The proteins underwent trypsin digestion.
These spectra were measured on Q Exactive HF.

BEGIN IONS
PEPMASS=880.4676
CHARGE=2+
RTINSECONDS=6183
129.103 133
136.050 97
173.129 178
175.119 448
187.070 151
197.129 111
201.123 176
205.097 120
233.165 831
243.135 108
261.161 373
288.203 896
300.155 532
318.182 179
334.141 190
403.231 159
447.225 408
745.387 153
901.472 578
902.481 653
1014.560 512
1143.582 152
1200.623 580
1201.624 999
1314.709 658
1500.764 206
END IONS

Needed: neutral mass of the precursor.
Applying (m/z − 1.00728) × 2 yields 1758.921 Da.

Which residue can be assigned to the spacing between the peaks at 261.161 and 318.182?
The interval measures 57.021 and matches glycine (G), residue mass 57.021.

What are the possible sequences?
LFGELGELGVNVEDLR
Match confidence: 95%
Could also be: LFGELGEIGVNVEDLR (5%)
I/L variants: identical fragment masses.

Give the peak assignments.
[(288.203, "y2"), (233.165, "a2"), (902.481, "y8 M+1"), (1200.623, "y11"), (901.472, "y8"), (300.155, "int. GEL"), (1014.560, "y9"), (175.119, "y1"), (447.225, "b4"), (261.161, "b2"), (334.141, "int. FGE"), (318.182, "b3"), (403.231, "y3"), (745.387, "y6"), (187.070, "int. GE"), (205.097, "int. FG"), (243.135, "int. EL")]

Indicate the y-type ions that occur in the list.
y1, y2, y3, y6, y8, y9 and y11.

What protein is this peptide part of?
Prephenate dehydrogenase (PWF71_06115, A0AAJ5VDJ8, Microbacterium maritypicum), residues 322 to 337 (not unique: other genes encoding it, 2).

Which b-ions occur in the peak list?
b2, b3 and b4.